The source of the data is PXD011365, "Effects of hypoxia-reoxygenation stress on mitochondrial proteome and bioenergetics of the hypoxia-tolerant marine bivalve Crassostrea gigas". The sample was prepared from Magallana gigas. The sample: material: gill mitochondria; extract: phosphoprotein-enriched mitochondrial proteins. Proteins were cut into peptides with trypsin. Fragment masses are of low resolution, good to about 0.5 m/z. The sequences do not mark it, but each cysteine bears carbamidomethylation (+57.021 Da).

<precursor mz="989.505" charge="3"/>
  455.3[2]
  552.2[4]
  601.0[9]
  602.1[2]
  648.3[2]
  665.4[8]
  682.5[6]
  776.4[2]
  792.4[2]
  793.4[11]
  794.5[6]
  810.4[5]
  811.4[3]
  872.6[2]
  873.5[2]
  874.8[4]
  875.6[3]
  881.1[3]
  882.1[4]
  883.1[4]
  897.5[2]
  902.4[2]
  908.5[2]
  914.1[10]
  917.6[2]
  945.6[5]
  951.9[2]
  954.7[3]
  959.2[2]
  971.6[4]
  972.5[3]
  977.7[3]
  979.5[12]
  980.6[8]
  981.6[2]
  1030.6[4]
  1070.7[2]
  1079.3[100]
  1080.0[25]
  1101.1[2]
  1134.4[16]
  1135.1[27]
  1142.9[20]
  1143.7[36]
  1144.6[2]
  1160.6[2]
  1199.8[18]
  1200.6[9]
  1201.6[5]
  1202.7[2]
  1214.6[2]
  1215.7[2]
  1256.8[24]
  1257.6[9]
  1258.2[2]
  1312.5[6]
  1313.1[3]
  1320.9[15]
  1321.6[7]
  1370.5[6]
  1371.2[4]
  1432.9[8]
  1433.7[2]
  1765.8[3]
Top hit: INVQNIQPGLQSQFEKYPESYINTR
P(correct): 0.99
Formula: C132H204N36O42 | Backbone bonds with an ion: 9 of 24 | Protein: Metalloendopeptidase (A0A8W8IUD6) | Taxon: Magallana gigas
Fragment matches: 979.5 -> y8; 945.6 -> y15^2; 1030.6 -> y17^2; 1079.3 -> y18^2; 1199.8 -> y20^2; 1256.8 -> y21^2; 1320.9 -> y22^2; 1370.5 -> y23^2; 914.1 -> y23^3; 455.3 -> b4; 682.5 -> b6; 810.4 -> b7; 648.3 -> y5-H2O; 872.6 -> y14-H2O^2; 1134.4 -> y19-H2O^2; 552.2 -> b5-NH3; 665.4 -> b6-NH3; 792.4 -> b7-H2O; 793.4 -> b7-NH3; 794.5 -> b7-NH3 13C; 811.4 -> b7 13C; 980.6 -> y8 13C